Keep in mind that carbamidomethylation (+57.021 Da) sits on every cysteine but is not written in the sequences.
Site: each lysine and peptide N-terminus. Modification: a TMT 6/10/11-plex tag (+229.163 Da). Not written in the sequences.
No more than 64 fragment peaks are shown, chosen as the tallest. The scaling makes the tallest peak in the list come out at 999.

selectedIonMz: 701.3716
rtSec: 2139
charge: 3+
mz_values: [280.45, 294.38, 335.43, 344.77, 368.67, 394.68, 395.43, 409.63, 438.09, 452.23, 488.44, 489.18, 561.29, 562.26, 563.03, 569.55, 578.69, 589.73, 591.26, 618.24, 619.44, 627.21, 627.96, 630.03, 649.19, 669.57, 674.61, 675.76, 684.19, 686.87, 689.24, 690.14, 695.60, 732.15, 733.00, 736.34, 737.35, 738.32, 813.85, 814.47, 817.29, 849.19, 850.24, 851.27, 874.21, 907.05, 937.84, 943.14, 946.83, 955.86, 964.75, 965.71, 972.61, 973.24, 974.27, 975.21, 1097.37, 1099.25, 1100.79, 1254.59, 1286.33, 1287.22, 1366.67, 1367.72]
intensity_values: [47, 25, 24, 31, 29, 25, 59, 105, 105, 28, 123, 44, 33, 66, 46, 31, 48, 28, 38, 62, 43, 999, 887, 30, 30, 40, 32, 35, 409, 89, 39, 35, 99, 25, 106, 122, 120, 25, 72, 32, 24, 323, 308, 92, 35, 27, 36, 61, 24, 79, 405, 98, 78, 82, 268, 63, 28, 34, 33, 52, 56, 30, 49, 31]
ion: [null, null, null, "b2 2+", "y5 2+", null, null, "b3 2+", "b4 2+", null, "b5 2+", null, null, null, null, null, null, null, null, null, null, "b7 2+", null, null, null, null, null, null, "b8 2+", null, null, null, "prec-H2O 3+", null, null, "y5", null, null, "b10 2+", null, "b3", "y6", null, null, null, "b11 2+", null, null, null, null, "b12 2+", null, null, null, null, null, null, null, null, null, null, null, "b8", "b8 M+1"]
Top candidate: KTEGTYDLPYWDR, 99%
Modifications: only the fixed ones
Calculated mass: 2101.0886 Da
Explained intensity: 45%
Neutral mass: 2101.093 Da
Stretches of unproven order: K1-T2, Y6-D7, P9-Y10

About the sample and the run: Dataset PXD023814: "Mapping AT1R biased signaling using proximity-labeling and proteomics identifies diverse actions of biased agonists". This sample is of Homo sapiens origin. Sample conditions: material: cells (streptavidin-enriched proximity-labeled proteins); genotype: doxycycline-inducible AT1R-APEX overexpression; extract: biotin-streptavidin enrichment; method: TMT multiplexed labeling, Orbitrap. Proteolytic enzyme: trypsin. Tandem mass spectra were obtained by CID. Fragment tolerance: 0.5 m/z.